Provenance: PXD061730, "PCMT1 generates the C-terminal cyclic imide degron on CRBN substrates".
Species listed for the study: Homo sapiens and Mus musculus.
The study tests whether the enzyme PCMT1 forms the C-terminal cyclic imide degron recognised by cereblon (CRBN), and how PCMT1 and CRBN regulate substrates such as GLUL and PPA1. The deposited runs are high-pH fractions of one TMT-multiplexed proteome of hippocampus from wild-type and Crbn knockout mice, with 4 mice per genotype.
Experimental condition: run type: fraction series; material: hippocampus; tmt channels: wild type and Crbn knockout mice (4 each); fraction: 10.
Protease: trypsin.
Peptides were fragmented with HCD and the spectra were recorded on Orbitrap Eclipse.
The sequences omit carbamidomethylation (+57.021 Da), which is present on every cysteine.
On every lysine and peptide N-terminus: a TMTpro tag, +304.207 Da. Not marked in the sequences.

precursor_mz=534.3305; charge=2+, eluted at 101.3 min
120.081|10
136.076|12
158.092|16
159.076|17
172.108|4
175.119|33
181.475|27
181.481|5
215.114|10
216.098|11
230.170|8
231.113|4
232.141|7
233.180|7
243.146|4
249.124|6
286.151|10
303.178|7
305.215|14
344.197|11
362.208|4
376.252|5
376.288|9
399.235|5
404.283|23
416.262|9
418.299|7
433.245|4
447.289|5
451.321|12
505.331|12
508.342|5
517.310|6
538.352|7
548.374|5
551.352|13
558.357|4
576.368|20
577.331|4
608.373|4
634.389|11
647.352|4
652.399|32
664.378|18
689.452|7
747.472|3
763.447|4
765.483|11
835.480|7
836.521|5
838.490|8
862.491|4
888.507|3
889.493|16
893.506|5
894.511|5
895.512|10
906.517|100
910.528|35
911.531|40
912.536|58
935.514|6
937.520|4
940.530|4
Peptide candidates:
* VFTLAGR: confident
Modified residues: only the fixed ones | Precursor error: +0.4 ppm | Explained intensity: 35% | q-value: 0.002 | From protein: L-fucose kinase (Fcsk, Q7TMC8) | Taxon: Mus musculus
Marked peaks: [(175.119, "y(1)"), (232.141, "y(2)"), (303.178, "y(3)"), (416.262, "y(4)"), (517.310, "y(5)"), (664.378, "y(6)"), (404.283, "b(1)"), (551.352, "b(2)"), (652.399, "b(3)"), (765.483, "b(4)"), (836.521, "b(5)"), (158.092, "y(1)-NH3"), (215.114, "y(2)-NH3"), (286.151, "y(3)-NH3"), (399.235, "y(4)-NH3"), (647.352, "y(6)-NH3"), (634.389, "b(3)-H2O"), (747.472, "b(4)-H2O"), (376.288, "a(1)"), (344.197, "FTL-H2O internal"), (362.208, "FTL internal"), (433.245, "FTLA internal"), (120.081, "imm. F"), (305.215, "intact tag")]